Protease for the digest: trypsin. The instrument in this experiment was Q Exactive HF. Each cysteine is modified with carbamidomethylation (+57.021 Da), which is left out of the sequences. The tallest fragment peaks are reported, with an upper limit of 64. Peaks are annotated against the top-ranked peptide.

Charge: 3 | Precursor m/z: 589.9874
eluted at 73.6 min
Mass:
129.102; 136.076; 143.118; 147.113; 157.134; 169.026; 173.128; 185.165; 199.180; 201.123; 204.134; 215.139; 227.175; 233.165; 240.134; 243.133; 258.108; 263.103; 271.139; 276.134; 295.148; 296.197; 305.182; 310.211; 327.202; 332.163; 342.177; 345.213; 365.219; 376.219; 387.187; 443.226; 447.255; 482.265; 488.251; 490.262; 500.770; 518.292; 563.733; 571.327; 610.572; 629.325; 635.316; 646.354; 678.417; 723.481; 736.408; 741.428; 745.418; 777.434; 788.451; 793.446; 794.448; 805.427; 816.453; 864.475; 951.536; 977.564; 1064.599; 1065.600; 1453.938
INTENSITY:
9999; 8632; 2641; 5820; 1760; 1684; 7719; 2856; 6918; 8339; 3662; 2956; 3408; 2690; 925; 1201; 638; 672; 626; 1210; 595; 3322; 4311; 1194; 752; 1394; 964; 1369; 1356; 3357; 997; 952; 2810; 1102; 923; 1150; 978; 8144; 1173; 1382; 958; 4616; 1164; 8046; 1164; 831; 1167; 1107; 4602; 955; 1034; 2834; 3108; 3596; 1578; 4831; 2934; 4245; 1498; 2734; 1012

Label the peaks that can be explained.
129.102: y1-H2O
147.113: y1
157.134: a2
204.134: y2
271.139: internal QAA
276.134: internal GFA
305.182: y3
332.163: b3
342.177: internal QAAA
376.219: y4
447.255: y5
482.265: y10 2+
488.251: b5
518.292: y6
571.327: b6-CH4SO
629.325: y7-NH3
635.316: b6
646.354: y7
741.428: b8-CH4SO
745.418: y8
777.434: a8
805.427: b8
816.453: y9

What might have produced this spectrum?
LAM(+15.99)VGFLGFAVQAAATGK - very high

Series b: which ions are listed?
b3, b5, b6 and b8.

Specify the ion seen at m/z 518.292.
The signal at m/z 518.292 corresponds to y6, namely the last 6 residues (AAATGK), charge 1+.

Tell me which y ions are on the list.
y1, y2, y3, y4, y5, y6, y7, y8, y9 and y10.

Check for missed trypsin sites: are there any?
No site was missed.